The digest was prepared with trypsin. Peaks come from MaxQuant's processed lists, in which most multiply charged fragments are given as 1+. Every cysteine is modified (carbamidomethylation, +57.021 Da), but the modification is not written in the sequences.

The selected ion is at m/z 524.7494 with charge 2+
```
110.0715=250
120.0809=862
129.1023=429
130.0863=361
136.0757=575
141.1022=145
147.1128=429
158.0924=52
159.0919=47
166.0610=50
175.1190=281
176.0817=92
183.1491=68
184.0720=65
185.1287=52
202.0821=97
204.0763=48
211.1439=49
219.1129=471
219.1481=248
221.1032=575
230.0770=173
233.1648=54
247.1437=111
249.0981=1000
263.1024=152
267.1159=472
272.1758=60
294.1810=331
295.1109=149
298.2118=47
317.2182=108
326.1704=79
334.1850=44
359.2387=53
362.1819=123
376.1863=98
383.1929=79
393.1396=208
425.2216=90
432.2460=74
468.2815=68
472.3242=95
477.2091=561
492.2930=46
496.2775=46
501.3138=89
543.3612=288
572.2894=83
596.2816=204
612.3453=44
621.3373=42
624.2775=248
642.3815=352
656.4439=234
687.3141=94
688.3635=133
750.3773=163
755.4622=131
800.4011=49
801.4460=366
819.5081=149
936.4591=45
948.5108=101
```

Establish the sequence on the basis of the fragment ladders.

The precursor is at m/z 524.7494, its charge is 2+, and its neutral mass is 1047.484 Da.

Reading the y ions from the C-terminus, with water plus a proton (19.018) as the start:
y1 147.1128: +128.0950 = K
y2 294.1810: +147.0682 = F
y3 425.2216: +131.0406 = M
y4 572.2894: +147.0678 = F
y5 687.3141: +115.0247 = D
y6 800.4011: +113.0870 = L/I
Whole peptide (MH+) minus the last y ion: 248.09 = possibly M(+15.99) + T

Reading the b ions from the N-terminus, with a proton (1.007) as the start:
b2 249.0981: +248.0908 = possibly M(+15.99) + T
b3 362.1819: +113.0838 = L/I
b4 477.2091: +115.0272 = D
b5 624.2775: +147.0684 = F
End of the b ladder to MH+ - H2O: 406.20 = an unassigned stretch

So far the sequence reads [gap 248.0908]LDFMFK, with masses in place of the unread parts. L = Leu or Ile.

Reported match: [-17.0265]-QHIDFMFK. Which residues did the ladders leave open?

[-17.0265]-QH weighs 248.091, for the gap of 248.0908.
Its calculated mass is 1047.485 Da, and the precursor gives 1047.484.

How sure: 0.99
Annotated peaks: 110.0715 [immonium H]; 120.0809 [immonium F]; 129.1023 [y1-H2O]; 130.0863 [y1-NH3]; 147.1128 [y1]; 221.1032 [a2]; 249.0981 [b2]; 263.1024 [int. DF]; 294.1810 [y2]; 334.1850 [a3]; 362.1819 [b3]; 376.1863 [int. IDF]; 425.2216 [y3]; 477.2091 [b4]; 572.2894 [y4]; 596.2816 [a5]; 624.2775 [b5]; 687.3141 [y5]; 800.4011 [y6]